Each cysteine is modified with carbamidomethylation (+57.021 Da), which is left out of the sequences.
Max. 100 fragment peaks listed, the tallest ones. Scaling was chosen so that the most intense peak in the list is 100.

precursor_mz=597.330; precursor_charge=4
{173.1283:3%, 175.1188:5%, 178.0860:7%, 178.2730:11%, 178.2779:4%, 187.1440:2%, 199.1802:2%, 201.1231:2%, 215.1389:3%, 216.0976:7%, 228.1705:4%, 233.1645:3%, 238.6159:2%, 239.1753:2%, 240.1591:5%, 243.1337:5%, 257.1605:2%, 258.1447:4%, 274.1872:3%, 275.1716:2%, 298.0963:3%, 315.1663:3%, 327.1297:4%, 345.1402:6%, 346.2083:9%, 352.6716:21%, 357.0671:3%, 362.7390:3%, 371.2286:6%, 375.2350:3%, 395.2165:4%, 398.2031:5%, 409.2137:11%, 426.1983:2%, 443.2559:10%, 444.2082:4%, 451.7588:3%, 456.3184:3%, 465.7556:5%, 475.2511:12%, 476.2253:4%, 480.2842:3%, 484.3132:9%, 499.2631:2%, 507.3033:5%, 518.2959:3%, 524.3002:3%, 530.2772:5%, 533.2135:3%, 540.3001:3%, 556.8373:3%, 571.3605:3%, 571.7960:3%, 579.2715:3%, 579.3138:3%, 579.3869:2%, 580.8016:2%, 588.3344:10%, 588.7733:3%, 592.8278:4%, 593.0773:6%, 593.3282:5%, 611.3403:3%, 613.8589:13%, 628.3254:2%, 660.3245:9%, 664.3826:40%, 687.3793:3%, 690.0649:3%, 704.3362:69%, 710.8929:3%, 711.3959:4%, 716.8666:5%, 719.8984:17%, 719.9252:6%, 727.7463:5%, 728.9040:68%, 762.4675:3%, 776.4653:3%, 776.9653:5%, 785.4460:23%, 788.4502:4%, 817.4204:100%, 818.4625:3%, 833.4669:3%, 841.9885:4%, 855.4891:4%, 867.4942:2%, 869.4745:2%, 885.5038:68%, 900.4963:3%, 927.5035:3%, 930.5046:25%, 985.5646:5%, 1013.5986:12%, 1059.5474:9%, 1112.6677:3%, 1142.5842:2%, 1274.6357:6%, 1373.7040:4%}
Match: [Acetyl]-YNRLDIIETNVKPSILEAQK
Estimated probability: 60%
Precursor neutral mass: 2385.291 Da
Peak labels: internal-SI-CO at 173.1283, a1 at 178.0860, internal-SI at 201.1231, internal-IE-CO at 215.1389, internal-TN at 216.0976, internal-VK at 228.1705, b3 2+ at 238.6159, internal-IE at 243.1337, y2-H2O at 257.1605, y2-NH3 at 258.1447, y2 at 275.1716, internal-TNV at 315.1663, internal-ETN-H2O at 327.1297, internal-ETN at 345.1402, y3 at 346.2083, b5 2+ at 352.6716, b6 2+ at 409.2137, y8 2+ at 443.2559, internal-ETNV at 444.2082, b7 2+ at 465.7556, y4 at 475.2511, b3 at 476.2253, internal-NRLD at 499.2631, y9 2+ at 507.3033, b8 2+ at 530.2772, internal-PSILE at 540.3001, y10 2+ at 556.8373, b9-H2O 2+ at 571.7960, b9 2+ at 580.8016, y5 at 588.3344, parent-H2O 4+ at 592.8278, parent-NH3 4+ at 593.0773, parent-NH3 4+ 13C at 593.3282, internal-PSILEA at 611.3403, y11 2+ at 613.8589, y12 2+ at 664.3826, b5 at 704.3362, y13-H2O 2+ at 719.8984, y19 3+ at 727.7463, y13 2+ at 728.9040, y14 2+ at 785.4460, y7 at 788.4502, b6 at 817.4204, y15-NH3 2+ at 833.4669, y15 2+ at 841.9885, y8-H2O at 867.4942, y8 at 885.5038, b7 at 930.5046, y9 at 1013.5986, b8 at 1059.5474, y10 at 1112.6677, b9-H2O at 1142.5842, b10 at 1274.6357, b11 at 1373.7040

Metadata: Protease for the digest: trypsin. Note that the instrument was Orbitrap Fusion Lumos.